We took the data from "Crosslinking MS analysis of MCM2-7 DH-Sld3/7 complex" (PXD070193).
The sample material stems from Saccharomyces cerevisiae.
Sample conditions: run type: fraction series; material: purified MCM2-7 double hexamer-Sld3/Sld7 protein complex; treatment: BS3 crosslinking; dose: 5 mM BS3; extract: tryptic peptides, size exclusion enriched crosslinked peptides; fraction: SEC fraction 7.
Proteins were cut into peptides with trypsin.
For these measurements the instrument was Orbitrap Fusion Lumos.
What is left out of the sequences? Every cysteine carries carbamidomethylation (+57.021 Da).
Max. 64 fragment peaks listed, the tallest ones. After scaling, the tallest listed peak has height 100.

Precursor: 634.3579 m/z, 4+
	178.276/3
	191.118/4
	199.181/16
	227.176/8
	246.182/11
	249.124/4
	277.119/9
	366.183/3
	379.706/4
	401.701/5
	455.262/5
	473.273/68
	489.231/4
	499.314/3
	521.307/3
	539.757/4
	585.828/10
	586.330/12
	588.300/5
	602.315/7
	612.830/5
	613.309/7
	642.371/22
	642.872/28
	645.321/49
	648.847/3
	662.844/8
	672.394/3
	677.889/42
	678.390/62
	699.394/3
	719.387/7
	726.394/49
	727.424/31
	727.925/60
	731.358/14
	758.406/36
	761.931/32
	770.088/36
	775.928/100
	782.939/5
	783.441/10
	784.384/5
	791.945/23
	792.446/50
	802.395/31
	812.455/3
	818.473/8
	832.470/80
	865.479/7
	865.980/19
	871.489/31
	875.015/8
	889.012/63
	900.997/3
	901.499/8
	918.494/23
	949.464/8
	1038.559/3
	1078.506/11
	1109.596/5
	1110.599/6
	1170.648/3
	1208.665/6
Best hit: ILPDGMRLRGDINVLLLGDPGTAK
Estimated probability: 0.90
Molecular formula: C111H192N32O33S
Calculated mass: 2533.4050 Da
Precursor error: -1.0 ppm
Matched intensity: 46%
Bonds covered: 10 of 23
Taxon: Saccharomyces cerevisiae
Observed mass: 2533.402 Da
Stretches of unproven order: P3-D4, G5-D11, I12-N13, P20-K24
Peaks accounted for: 199.18 a2 | 227.18 b2 | 379.71 y8(2+) | 455.26 y5-H2O | 473.27 y5 | 588.30 y6 | 612.83 b11(2+) | 645.32 y7 | 699.39 y20(3+) | 726.39 b13(2+) | 758.41 y8 | 770.09 y22(3+) | 775.93 b14(2+) | 832.47 b15(2+) | 871.49 y9 | 889.01 b16(2+)
Another precursor seems to contribute: SGKSELEAFEVALENVRPTVEVK, 4+, precursor 633.59. Ions: 246.18 y2 | 489.23 b5 | 602.32 b6 | 672.39 y6 | 731.36 b7 | 802.40 b8 | 949.46 b9 | 1078.51 b10 | 1170.65 y10